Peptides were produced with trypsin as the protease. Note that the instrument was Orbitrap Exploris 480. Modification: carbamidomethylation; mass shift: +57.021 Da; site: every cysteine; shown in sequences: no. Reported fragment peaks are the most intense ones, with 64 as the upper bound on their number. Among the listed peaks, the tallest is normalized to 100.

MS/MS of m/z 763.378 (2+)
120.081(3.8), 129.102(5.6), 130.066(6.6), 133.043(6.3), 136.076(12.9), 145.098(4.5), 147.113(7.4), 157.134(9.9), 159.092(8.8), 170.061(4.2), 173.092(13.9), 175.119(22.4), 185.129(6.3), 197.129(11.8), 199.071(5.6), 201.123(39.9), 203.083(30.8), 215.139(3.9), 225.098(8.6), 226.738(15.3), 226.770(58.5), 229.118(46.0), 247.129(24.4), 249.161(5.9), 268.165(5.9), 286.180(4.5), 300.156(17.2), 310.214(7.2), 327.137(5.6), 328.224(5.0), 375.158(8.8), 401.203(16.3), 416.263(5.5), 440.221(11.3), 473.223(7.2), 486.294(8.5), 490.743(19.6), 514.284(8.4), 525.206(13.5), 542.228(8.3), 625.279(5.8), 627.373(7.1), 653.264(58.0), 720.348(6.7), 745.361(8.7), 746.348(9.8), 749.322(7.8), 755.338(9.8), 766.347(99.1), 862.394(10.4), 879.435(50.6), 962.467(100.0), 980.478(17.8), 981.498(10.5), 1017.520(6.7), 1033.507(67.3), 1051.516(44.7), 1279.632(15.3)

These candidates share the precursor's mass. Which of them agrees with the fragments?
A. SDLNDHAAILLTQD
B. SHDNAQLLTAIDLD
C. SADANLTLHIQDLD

SHDNAQLLTAIDLD, labeled B. For the b and y ions, the match counts are 0 for A, 11 for B and 2 for C.

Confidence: 0.99
Peak annotations: y2 = 247.129, b2 = 225.098, b5 = 525.206, b6 = 653.264, b7 = 766.347, b8 = 879.435, b8++ = 440.221, b9 = 980.478, b9++ = 490.743, b10 = 1051.516, b12 = 1279.632, y2-H2O = 229.118, b7-NH3 = 749.322, b7-NH3++ = 375.158, b8-NH3 = 862.394, b9-H2O = 962.467, b10-H2O = 1033.507, int. TA-CO = 145.098, int. AI-CO = 157.134, int. TA = 173.092, int. AI = 185.129, int. LT-H2O = 197.129, int. LT = 215.139, int. AID = 300.156, int. LLT-H2O = 310.214, int. LLT = 328.224, int. TAID = 401.203